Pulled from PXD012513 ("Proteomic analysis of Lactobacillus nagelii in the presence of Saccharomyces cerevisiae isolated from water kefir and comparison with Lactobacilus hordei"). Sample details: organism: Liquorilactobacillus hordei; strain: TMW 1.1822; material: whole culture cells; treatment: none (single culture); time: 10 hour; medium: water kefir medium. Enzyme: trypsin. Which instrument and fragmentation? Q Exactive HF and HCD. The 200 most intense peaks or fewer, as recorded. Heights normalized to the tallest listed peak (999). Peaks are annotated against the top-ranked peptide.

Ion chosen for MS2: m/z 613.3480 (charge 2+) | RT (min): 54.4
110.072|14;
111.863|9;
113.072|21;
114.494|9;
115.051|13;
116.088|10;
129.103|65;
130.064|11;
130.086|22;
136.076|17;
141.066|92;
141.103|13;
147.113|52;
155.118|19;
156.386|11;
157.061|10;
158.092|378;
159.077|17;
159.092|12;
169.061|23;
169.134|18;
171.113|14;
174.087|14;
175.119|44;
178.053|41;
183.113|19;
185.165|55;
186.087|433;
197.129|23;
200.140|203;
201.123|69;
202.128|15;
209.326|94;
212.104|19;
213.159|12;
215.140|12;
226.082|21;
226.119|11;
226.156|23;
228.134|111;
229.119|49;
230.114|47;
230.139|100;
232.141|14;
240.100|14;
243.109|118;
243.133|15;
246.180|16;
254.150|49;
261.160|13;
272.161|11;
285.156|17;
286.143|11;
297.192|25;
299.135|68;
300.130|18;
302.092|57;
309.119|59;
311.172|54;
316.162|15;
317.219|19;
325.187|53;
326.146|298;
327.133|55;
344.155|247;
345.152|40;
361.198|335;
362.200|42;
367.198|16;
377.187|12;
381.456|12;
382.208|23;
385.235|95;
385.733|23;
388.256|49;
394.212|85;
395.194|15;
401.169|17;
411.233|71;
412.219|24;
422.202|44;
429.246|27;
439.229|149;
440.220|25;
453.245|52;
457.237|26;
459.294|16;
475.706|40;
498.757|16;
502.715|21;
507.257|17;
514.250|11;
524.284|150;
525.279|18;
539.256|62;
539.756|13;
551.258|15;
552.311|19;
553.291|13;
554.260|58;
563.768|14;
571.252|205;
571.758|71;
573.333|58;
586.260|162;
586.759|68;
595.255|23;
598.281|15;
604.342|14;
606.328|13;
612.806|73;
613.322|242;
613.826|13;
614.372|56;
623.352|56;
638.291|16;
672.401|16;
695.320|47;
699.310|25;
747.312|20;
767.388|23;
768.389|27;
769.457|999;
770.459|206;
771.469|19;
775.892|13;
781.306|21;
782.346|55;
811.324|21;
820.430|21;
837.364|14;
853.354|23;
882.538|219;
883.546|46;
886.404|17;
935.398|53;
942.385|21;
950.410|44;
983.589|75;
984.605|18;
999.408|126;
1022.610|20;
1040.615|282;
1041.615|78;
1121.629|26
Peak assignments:
147.113 → y1 +K
246.180 → y2 +V
317.219 → y3 +A
388.256 → y4 +A
459.294 → y5 +A
573.333 → y6 +N
672.401 → y7 +V
769.457 → y8 +P
385.235 → y8^2+
882.538 → y9 +L
983.589 → y10 +T
1040.615 → y11 +G
186.087 → b2 +NA
243.109 → b3 +G
344.155 → b4 +T
457.237 → b5 +L
129.103 → y1-H2O
130.086 → y1-NH3
1022.610 → y11-H2O
169.061 → b2-NH3
226.082 → b3-NH3
326.146 → b4-H2O
327.133 → b4-NH3
439.229 → b5-H2O
440.220 → b5-NH3
820.430 → b9-H2O
158.092 → a2
316.162 → a4
429.246 → a5
604.342 → precursor-H2O^2+
141.066 → GT-H2O internal
159.077 → GT internal
169.134 → PV-CO internal
171.113 → AV internal
197.129 → PV internal
212.104 → AGT-H2O internal
215.140 → TL internal
230.114 → AGT internal
254.150 → GTL-H2O internal
272.161 → GTL internal
285.156 → VNA internal
311.172 → PVN internal
382.208 → PVNA internal
453.245 → PVNAA internal
524.284 → PVNAAA internal
385.733 → y8^2+ isotope
770.459 → y8 isotope
771.469 → y8 2nd isotope
883.546 → y9 isotope
1041.615 → y11 isotope
Assignment: NAGTLPVNAAAVK [near certain, 99%]
Molecular formula: C53H92N16O17
Error: -1.0 ppm
Share of listed intensity explained: 55%
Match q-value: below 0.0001
Protein's organism: Liquorilactobacillus hordei
Measured neutral mass: 1224.681 Da
Order not fixed by the main ion series: N1-A2